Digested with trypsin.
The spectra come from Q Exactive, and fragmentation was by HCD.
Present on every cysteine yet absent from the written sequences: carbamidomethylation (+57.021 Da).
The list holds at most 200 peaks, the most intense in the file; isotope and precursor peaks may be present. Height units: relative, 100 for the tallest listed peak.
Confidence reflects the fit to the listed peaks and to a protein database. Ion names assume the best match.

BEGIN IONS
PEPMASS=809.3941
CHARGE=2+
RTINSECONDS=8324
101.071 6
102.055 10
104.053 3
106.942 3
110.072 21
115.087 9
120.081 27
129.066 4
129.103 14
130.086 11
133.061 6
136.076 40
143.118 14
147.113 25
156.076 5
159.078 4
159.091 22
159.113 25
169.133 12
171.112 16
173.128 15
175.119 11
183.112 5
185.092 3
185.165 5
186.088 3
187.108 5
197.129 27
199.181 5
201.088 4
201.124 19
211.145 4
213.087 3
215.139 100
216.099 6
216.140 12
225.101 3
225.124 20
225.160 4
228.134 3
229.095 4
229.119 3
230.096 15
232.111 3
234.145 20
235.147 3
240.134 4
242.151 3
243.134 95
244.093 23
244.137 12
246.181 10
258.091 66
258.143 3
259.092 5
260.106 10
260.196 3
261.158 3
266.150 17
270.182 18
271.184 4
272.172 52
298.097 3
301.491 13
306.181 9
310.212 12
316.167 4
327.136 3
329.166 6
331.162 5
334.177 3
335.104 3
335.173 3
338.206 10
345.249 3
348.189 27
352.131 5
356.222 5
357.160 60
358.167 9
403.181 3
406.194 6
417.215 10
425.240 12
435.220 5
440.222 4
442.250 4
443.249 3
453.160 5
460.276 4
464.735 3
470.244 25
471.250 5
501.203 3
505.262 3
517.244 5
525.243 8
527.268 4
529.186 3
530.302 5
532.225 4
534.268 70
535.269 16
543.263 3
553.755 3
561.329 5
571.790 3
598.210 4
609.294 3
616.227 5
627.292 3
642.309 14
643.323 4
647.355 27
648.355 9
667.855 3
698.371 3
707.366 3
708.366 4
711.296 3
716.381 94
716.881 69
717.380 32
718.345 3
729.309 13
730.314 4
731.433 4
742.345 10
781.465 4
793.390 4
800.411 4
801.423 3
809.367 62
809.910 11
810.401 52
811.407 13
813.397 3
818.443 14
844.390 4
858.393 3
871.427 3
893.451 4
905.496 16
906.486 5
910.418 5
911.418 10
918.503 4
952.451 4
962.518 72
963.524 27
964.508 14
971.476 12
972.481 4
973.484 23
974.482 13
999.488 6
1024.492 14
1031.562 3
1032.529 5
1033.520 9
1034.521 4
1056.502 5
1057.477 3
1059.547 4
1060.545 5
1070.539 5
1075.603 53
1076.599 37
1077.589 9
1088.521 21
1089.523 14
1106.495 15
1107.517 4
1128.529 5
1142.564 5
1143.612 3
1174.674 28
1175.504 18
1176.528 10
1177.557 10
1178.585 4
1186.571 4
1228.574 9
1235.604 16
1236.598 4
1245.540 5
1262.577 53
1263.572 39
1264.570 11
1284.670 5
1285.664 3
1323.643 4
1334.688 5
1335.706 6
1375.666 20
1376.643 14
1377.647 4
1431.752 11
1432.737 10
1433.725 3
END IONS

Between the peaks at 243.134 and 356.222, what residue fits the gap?
The distance between the peaks is 113.088, which fits the residue mass of leucine or isoleucine (L/I), 113.084.

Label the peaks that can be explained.
a1 102.055; y1-H2O 129.103; y1-NH3 130.086; Imm-Y 136.076; y1 147.113; Imm-W 159.091; a2 215.139; a2 isotope 216.140; b2-H2O 225.124; y2 234.145; y2 isotope 235.147; b2 243.134; b2 isotope 244.137; y3-NH3 331.162; b3-H2O 338.206; y3 348.189; b3 356.222; b4-H2O 425.240; int(YYI) 440.222; y4-NH3 517.244; y4 534.268; y4 isotope 535.269; b6-H2O 627.292; y5 647.355; y5 isotope 648.355; y6-NH3 793.390; y7 973.484; y7 isotope 974.482; y8 1088.521; y8 isotope 1089.523; y10-NH3 1245.540; y10 1262.577; y10 isotope 1263.572; y10 2nd isotope 1264.570; y11 1375.666

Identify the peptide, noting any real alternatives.
ELISSDYYIWNSK
Posterior probability: 0.99

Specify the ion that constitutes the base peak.
The ion a2 accounts for m/z 215.139: the first 2 residues (EL), charge 1+, minus CO.

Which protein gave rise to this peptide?
AP-5 complex subunit mu-1 (AP5M1, A0A8V0Z1H8, Gallus gallus), residues 460 to 472.

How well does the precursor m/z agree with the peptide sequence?
The theoretical m/z is 809.3934, which gives an error of +0.9 ppm.